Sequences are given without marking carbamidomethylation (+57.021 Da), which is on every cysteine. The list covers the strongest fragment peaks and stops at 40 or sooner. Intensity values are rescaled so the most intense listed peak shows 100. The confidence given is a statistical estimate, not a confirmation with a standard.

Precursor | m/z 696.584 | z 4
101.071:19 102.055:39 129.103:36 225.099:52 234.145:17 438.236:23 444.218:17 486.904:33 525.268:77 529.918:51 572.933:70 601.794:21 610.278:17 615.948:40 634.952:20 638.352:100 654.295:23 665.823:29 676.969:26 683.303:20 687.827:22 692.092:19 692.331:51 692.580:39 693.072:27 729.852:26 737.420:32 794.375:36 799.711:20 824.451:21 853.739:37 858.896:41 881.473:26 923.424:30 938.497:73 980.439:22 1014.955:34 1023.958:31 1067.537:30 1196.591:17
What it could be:
- SHGGRKQ[+0.9840]GQHQQQEEEGGSVLSGFSK [0.30]
- SHGGRKQGQ[+0.9840]HQQQEEEGGSVLSGFSK [0.30]
- SHGGRKQGQHQ[+0.9840]QQEEEGGSVLSGFSK [0.30]
Observed mass: 2782.307 Da
Annotation (top candidate):
101.071	imm. Q
102.055	imm. E
129.103	y(1)-H2O
225.099	b(2)
234.145	y(2)
438.236	y(4)
444.218	b(12)+++
486.904	b(13)+++
525.268	y(5)
529.918	b(14)+++
572.933	b(15)+++
601.794	b(11)++
615.948	b(16)+++
634.952	b(17)+++
638.352	y(6)
665.823	b(12)++
692.331	p-NH3++++
692.580	p-NH3++++ isotope
729.852	b(13)++
737.420	y(7)
794.375	b(14)++
824.451	y(8)
853.739	y(24)+++
858.896	b(15)++
881.473	y(9)
923.424	b(16)++
938.497	y(10)
980.439	b(18)++
1014.955	b(19)-H2O++
1023.958	b(19)++
1067.537	y(11)
1196.591	y(12)

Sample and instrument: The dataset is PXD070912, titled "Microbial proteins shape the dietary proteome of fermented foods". The sample: material: tempeh; extract: SDS lysate, S-Trap tryptic peptides. The protein sample was treated with trypsin for digestion. The peptide ions were fragmented by HCD; the mass spectrometer was Orbitrap Exploris 480.